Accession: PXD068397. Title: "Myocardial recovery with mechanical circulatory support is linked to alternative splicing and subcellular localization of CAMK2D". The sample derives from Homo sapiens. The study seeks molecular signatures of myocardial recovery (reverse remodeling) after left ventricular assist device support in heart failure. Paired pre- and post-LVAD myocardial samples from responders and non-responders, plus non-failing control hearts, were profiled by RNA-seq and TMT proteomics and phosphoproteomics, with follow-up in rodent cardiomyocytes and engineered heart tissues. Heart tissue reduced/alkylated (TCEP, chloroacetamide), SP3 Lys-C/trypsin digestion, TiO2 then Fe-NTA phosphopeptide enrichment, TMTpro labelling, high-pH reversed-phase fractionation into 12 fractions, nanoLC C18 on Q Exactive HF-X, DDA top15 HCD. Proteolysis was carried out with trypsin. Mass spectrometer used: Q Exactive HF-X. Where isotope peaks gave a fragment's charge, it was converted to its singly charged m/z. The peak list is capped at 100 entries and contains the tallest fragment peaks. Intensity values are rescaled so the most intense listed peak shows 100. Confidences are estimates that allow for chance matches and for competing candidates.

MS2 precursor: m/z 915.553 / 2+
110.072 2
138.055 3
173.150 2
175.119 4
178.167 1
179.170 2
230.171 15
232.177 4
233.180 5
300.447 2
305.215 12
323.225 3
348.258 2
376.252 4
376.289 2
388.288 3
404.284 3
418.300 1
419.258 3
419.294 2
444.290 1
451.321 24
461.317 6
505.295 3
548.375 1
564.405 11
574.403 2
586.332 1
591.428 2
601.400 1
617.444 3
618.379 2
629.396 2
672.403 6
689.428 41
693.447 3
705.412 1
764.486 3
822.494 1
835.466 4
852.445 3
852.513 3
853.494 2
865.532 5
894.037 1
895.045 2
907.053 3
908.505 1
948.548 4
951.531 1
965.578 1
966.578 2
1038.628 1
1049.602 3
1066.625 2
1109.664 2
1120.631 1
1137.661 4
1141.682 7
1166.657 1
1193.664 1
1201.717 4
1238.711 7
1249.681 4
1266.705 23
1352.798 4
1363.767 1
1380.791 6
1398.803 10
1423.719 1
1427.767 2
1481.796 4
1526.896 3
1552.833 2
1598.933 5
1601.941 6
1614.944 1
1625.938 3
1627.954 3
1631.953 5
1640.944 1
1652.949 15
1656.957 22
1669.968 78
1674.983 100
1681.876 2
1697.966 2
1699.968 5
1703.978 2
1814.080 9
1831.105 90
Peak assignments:
451.32  y1 +K[TMTpro]
564.41  y2 +I
693.45  y3 +E
764.49  y4 +A
865.53  y5 +T
1141.68  y7 +YI
461.32  b1 +[TMTpro]-R
574.40  b2 +L
689.43  b3 +D
965.58  b5 +YI
1066.63  b6 +T
1137.66  b7 +A
1266.71  b8 +E
672.40  b3-NH3
835.47  b4-NH3
948.55  b5-NH3
1049.60  b6-NH3
1120.63  b7-NH3
1249.68  b8-NH3
1038.63  a6
1109.66  a7
1238.71  a8
305.22  whole tag
Matches:
* [TMTpro]-RLDYITAEIK[TMTpro]	almost certain
Chemical formula: C71[13C]14H142N16[15N]4O23
Share of listed intensity explained: 27%
Taxon: Homo sapiens
Residues whose order the peaks leave open: Y4-I5